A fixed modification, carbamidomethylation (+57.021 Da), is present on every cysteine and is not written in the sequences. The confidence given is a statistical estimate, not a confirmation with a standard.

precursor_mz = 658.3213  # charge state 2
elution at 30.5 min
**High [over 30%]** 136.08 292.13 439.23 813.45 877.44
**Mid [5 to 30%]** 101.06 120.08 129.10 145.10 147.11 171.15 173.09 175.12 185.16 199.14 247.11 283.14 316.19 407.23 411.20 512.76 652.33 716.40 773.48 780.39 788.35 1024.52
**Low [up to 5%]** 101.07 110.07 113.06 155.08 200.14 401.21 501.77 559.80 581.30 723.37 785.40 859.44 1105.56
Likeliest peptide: AGYFPGAASM[Oxidation]TVK
Probability: 99%
Lower-ranked matches: -
Formula: C59H90N14O18S | Share of listed intensity explained: 77% | Bonds covered: 7 of 12 | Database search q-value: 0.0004 | Observed mass: 1314.628 Da | Residues whose order the peaks leave open: A1-Y3, S9-V12
Interpreted peaks: 147.11 y_1+, 581.30 y_5+, 652.33 y_6+, 723.37 y_7+, 780.39 y_8+, 877.44 y_9+, 439.23 y_9++, 1024.52 y_10+, 512.76 y_10++, 292.13 b_3+, 129.10 y_1-H2O+, 716.40 y_8-CH4SO+, 813.45 y_9-CH4SO+, 859.44 y_9-H2O+, 407.23 y_9-CH4SO++, 101.07 a_2+, 155.08 internal PG, 120.08 immonium F, 136.08 immonium Y

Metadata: Protease: trypsin. The instrument in this experiment was Orbitrap Exploris 480; ions were fragmented by HCD.